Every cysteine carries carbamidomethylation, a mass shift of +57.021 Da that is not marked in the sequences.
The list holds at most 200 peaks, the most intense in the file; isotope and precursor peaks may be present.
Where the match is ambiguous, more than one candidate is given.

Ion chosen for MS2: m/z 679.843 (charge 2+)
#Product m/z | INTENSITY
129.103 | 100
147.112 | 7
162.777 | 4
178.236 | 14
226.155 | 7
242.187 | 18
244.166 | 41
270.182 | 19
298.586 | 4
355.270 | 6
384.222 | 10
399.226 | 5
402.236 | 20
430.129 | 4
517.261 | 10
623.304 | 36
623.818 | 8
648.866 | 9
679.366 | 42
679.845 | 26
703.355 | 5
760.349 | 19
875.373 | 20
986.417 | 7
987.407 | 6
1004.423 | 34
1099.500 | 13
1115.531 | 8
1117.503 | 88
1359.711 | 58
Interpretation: IKLEDGADN[Deamidated]GTPK
Confidence: 99%
Could also be: none
Elemental formula: C57H95N15O23
Calculated mass: 1357.6725 Da
Share of listed intensity explained: 73%
Bond coverage: 9 of 12
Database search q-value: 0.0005
From protein: Nucleolar protein 58 (LOC113501219, A0A7E5WD37)
Neutral mass: 1357.671 Da
Peaks accounted for:
m/z 129.10: y1-H2O
m/z 147.11: y1
m/z 226.16: y2-H2O
m/z 242.19: b2
m/z 244.17: y2
m/z 355.27: b3
m/z 384.22: y4-H2O
m/z 402.24: y4
m/z 517.26: y5
m/z 623.30: y12++
m/z 679.85: parent++
m/z 760.35: y8
m/z 875.37: y9
m/z 986.42: y10-H2O
m/z 987.41: y10-NH3
m/z 1004.42: y10
m/z 1099.50: y11-H2O
m/z 1115.53: b11
m/z 1117.50: y11

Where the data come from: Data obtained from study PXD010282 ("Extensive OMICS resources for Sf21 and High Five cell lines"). The study's record names Spodoptera frugiperda and Trichoplusia ni. Cleavage enzyme: trypsin. These are deconvoluted peaks, so an ion of higher charge, the precursor included, can appear at its 1+ m/z.